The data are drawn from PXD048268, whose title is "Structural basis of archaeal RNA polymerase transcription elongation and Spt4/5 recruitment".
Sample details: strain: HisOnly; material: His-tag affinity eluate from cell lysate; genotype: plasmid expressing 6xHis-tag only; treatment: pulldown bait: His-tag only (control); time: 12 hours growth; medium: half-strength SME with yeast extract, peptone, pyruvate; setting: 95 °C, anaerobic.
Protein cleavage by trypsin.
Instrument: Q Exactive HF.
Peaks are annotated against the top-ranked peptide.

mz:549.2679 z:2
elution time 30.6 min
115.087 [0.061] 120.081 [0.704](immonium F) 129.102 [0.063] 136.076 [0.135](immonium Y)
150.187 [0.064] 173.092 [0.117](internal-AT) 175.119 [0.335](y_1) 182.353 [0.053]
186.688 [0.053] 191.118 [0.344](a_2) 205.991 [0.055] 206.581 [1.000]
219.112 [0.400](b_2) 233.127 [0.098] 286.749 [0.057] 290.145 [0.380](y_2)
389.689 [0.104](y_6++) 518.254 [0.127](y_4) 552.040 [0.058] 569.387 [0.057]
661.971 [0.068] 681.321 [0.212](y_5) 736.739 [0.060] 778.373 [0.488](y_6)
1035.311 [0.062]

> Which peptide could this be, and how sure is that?
FATPYLDDR
Probability correct: 99%

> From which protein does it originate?
Lysyl aminopeptidase (PF1861, Q8TZW4), residues 171 to 179.

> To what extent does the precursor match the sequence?
Against the calculated m/z of 549.2667, the error is +2.1 ppm.